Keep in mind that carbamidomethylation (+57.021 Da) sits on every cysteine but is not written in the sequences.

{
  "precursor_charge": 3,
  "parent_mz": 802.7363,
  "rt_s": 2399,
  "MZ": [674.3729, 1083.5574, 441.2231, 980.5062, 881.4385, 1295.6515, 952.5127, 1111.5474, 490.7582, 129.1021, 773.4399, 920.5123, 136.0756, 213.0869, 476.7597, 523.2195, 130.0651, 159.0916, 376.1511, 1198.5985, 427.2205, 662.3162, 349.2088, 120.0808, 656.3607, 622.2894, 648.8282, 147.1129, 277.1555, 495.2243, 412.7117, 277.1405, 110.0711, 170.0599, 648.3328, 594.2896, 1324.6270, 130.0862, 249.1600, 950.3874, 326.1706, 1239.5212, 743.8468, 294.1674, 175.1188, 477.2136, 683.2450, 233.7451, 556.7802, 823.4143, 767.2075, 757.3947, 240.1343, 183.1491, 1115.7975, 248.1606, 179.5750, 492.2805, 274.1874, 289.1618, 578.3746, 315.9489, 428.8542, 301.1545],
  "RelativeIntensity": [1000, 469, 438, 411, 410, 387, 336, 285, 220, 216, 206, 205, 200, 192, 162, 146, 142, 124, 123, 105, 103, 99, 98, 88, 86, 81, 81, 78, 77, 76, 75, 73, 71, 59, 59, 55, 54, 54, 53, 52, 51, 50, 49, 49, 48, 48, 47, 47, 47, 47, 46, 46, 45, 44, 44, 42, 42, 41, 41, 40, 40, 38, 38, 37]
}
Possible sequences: {"HRPVYGGGGVMPDYFVPLDTTK": "confident, 99%"}
Formula: C110H164N28O31S; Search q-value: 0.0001
Ions assigned: 147.1129 is y1, 248.1606 is y2, 349.2088 is y3, 289.1618 is y5^2+, 674.3729 is y6, 773.4399 is y7, 920.5123 is y8, 1198.5985 is y10, 1295.6515 is y11, 648.3328 is y11^2+, 294.1674 is b2, 412.7117 is b8^2+, 881.4385 is b9, 441.2231 is b9^2+, 980.5062 is b10, 490.7582 is b10^2+, 1111.5474 is b11, 662.3162 is b13^2+, 743.8468 is b14^2+, 129.1021 is y1-18, 130.0862 is y1-17, 656.3607 is y6-18, 277.1405 is b2-17, 952.5127 is a10, 1083.5574 is a11, 213.0869 is int PD, 326.1706 is int PLD, 376.1511 is int PDY, 427.2205 is int PLDT, 523.2195 is int PDYF, 622.2894 is int PDYFV, 110.0711 is H immonium, 120.0808 is F immonium, 136.0756 is Y immonium

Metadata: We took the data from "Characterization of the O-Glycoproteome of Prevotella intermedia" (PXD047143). Organism: Prevotella intermedia ATCC 25611 = DSM 20706. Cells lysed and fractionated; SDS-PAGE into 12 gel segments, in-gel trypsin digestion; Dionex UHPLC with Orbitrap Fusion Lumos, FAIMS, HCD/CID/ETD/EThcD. The sample: strain: ATCC 25611. The sample was digested using trypsin. Mass spectrometer used: Orbitrap Fusion Lumos.